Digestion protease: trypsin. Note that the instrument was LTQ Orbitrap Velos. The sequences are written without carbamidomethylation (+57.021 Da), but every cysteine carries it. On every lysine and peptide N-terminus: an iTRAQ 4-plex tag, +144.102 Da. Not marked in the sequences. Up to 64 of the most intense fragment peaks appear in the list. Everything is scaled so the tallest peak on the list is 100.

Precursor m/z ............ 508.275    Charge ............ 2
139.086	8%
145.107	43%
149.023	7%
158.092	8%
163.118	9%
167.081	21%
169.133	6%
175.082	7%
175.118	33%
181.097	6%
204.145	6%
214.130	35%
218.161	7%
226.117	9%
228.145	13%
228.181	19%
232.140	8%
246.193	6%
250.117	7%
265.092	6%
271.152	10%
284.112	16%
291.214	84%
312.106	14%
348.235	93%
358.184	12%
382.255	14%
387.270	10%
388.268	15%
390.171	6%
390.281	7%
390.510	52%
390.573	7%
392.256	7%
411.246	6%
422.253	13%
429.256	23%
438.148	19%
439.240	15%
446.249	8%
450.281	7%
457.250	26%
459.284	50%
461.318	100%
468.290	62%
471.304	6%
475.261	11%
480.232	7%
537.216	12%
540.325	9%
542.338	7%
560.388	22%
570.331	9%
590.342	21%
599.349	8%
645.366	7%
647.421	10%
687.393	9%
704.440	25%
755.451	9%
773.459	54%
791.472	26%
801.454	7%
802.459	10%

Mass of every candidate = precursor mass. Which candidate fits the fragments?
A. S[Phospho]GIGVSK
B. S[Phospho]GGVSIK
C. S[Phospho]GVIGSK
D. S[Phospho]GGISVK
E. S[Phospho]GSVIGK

E fits best. Tally of matched b and y ions: 4 for A, 4 for B, 4 for C, 5 for D and 7 for E.

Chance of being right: 99%
Labelled peaks:
145.107: intact tag
271.152: b2-H3PO4
284.112: a1
291.214: y1
312.106: b1
348.235: y2
358.184: b3-H3PO4
438.148: b3-H2O
457.250: b4-H3PO4
459.284: prec-H3PO4²⁺
461.318: y3
537.216: b4-H2O
560.388: y4
570.331: b5-H3PO4
647.421: y5
704.440: y6